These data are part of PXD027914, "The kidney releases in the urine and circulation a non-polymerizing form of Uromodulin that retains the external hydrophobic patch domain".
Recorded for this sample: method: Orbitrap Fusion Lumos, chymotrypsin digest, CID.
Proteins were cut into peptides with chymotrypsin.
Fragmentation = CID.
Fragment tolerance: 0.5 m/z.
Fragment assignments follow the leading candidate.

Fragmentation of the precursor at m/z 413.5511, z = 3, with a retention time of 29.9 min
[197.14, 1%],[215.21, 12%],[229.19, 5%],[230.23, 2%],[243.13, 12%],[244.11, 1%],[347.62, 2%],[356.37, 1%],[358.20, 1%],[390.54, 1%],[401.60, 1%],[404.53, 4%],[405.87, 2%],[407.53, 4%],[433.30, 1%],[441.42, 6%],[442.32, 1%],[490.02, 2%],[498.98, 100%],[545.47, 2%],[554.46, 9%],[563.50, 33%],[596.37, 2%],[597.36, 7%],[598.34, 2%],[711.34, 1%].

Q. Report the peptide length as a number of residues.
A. Number of residues: 11.

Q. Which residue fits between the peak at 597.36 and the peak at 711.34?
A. Subtraction gives 113.98, which matches the residue mass of asparagine (N) (114.04).

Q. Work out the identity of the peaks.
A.
- 597.36: y5
- 711.34: y6
- 405.87: y7^2+
- 441.42: y8^2+
- 498.98: y9^2+
- 563.50: y10^2+
- 243.13: b2
- 215.21: a2 or b4^2+
- 554.46: b10^2+ or y10-H2O^2+
- 598.34: y5 M+1

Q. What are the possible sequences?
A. LEDAVNEAKHL (confidence 99%)

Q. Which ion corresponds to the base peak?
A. The peak at m/z 498.98 is assigned to y9^2+, which represents the last 9 residues (DAVNEAKHL), charge 2+.

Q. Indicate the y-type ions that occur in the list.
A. y5, y6, y7, y8, y9 and y10.

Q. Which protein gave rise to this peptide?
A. Collagen alpha-1(VI) chain (COL6A1, P12109), residues 172 to 182.

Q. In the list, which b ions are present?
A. b2.